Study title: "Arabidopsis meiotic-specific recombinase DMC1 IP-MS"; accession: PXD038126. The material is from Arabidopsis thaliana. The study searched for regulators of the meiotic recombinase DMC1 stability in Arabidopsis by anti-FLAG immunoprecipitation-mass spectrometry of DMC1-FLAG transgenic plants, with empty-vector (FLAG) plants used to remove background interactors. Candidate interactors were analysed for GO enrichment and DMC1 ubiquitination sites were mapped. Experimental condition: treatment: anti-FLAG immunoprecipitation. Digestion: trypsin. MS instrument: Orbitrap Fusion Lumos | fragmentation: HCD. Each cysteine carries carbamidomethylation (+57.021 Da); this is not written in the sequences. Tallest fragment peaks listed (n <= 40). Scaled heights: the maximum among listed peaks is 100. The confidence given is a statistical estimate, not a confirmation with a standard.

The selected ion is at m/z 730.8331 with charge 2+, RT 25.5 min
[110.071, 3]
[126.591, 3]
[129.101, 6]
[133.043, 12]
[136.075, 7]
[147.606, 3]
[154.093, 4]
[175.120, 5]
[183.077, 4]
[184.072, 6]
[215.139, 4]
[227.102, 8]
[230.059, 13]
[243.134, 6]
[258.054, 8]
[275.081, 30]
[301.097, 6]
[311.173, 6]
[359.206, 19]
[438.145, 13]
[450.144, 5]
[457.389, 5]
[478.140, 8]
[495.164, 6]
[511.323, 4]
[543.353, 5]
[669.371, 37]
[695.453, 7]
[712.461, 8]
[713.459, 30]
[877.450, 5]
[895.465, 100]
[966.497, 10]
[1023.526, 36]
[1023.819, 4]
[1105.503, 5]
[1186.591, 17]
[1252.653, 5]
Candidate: CNYGAPEPNVPSR (near certain)
Modifications: only the fixed ones; Calculated monoisotopic mass: 1459.6514 Da; Intensity explained: 71%; Backbone bonds with an ion: 7 of 12; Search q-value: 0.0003; Observed mass: 1459.652 Da
Fragment annotation:
133.043 → a1+
136.075 → Imm-Y
175.120 → y1+
227.102 → int PE
258.054 → b2-NH3+
275.081 → b2+
311.173 → int PNV
359.206 → y3+
438.145 → b3+
478.140 → b4-NH3+
495.164 → b4+
669.371 → y6+
877.450 → y8-H2O+
895.465 → y8+
966.497 → y9+
1023.526 → y10+
1186.591 → y11+